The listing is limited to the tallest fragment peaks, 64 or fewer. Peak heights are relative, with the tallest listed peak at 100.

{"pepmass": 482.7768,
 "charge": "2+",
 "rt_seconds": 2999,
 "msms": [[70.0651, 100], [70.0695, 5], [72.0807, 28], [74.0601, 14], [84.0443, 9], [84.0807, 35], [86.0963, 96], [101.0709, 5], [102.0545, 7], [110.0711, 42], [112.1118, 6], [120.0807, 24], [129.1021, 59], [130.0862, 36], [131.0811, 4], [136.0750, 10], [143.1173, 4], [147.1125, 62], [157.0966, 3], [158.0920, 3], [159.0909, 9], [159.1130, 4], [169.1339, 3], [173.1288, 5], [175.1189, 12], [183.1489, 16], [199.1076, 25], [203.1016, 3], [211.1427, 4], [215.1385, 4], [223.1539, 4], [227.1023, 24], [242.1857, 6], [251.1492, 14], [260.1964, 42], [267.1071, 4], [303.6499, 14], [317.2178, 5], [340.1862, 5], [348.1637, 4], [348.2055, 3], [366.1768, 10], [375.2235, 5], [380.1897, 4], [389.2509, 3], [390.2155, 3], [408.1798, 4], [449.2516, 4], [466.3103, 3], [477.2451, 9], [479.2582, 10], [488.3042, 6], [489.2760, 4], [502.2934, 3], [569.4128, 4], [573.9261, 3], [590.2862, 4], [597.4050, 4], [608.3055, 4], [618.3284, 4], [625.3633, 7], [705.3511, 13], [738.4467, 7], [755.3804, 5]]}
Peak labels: 147.1125 y_1, 260.1964 y_2, 375.2235 y_3, 488.3042 y_4, 625.3633 y_5, 738.4467 y_6, 227.1023 b_2, 340.1862 b_3, 477.2451 b_4, 705.3511 b_6, 129.1021 y_1-18, 130.0862 y_1-17, 242.1857 y_2-18, 199.1076 a_2, 449.2516 a_4, 223.1539 internal LH-28, 251.1492 internal LH, 366.1768 internal HLD, 380.1897 internal ELH, 479.2582 internal LHLD, 70.0651 Imm-P, 84.0443 Imm-E-18, 84.0807 Imm-K-17, 86.0963 Imm-L/I, 102.0545 Imm-E, 110.0711 Imm-H
Top hit: PELHLDIK, 99%
PTMs: none
Elemental formula: C44H73N11O13
Calculated mass: 963.5389 Da
Precursor mass error: +0.1 ppm
Explained intensity: 72%
Cleavages seen: 6 of 7
From protein: Interleukin enhancer-binding factor 2 (ILF2, Q12905)
Order taken from the database: P1-E2

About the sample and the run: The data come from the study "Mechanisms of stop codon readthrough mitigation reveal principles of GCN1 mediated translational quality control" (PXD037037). Organisms in this study: Caenorhabditis elegans and Homo sapiens. The digestion used trypsin. Spectra were acquired by HCD fragmentation; the instrument was Q Exactive HF.